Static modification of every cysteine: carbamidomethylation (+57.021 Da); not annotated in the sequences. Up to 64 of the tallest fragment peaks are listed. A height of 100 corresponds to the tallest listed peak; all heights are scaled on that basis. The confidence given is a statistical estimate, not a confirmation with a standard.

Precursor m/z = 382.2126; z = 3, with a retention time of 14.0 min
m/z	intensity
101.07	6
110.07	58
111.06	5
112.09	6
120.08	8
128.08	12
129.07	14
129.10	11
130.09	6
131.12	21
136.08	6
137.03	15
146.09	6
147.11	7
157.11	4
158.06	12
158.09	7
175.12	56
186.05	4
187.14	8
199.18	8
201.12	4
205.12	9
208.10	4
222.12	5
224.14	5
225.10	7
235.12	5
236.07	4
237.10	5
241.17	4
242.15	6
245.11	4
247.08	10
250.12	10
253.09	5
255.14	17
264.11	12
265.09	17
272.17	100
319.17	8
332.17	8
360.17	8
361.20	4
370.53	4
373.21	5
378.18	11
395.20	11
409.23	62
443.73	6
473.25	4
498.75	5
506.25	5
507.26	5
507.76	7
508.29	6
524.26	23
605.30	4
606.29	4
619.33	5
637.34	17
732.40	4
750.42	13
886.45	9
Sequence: IHKELDHPR, secure
PTMs: none
Elemental formula: C50H81N17O14
Monoisotopic mass: 1143.6149 Da
Error: +0.9 ppm
Order taken from the database: I1-E4
Marked peaks: y1 175.12 | y2 272.17 | y3 409.23 | y3++ 205.12 | y4 524.26 | y5 637.34 | y5++ 319.17 | b4 508.29 | y1-H2O 157.11 | y1-NH3 158.09 | y2-NH3 255.14 | y4-H2O 506.25 | y5-H2O 619.33 | y8-NH3++ 507.76 | DH-CO internal 225.10 | HP internal 235.12 | DH internal 253.09 | HKE internal 395.20 | H immonium 110.07 | R-NH3 immonium 112.09

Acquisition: Organism(s): Mus musculus. Peptides were produced with trypsin as the protease. Mass spectrometer Q Exactive HF, fragmentation HCD.